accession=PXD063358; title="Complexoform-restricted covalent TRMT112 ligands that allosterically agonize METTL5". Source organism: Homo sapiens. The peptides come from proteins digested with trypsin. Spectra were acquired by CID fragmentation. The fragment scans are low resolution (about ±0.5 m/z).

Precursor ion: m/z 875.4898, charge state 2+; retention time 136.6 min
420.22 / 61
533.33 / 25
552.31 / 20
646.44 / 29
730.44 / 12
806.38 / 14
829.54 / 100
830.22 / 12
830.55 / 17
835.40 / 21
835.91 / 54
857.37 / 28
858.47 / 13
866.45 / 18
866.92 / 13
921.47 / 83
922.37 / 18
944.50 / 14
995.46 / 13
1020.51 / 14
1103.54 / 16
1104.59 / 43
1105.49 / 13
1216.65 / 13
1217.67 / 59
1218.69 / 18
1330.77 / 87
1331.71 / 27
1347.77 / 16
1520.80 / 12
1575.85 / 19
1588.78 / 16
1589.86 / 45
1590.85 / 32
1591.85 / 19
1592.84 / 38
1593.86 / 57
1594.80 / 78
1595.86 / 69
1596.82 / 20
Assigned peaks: 730.44 = y_6 | 829.54 = y_7 | 944.50 = y_8 | 1104.59 = y_9 | 1217.67 = y_10 | 1330.77 = y_11 | 420.22 = b_1 | 533.33 = b_2 | 646.44 = b_3 | 806.38 = b_4 | 921.47 = b_5 | 1020.51 = b_6 | 1347.77 = b_9 | 1575.85 = b_11 | 1103.54 = b_7-H2O | 1216.65 = b_8-H2O | 866.45 = parent-H2O++ | 922.37 = b_5 13C | 1105.49 = y_9 13C | 1218.69 = y_10 13C | 1331.71 = y_11 13C
Rank 1: (tmtpro)-DILC(cam)DVTLIVER (confidence 0.99)
PTMs: a TMTpro tag on the N-terminus and carbamidomethylation on C4
Cleavages seen: 8 of 11
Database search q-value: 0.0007
Protein match: Transcription regulator protein BACH2 (BACH2, Q9BYV9)
Observed mass: 1748.965 Da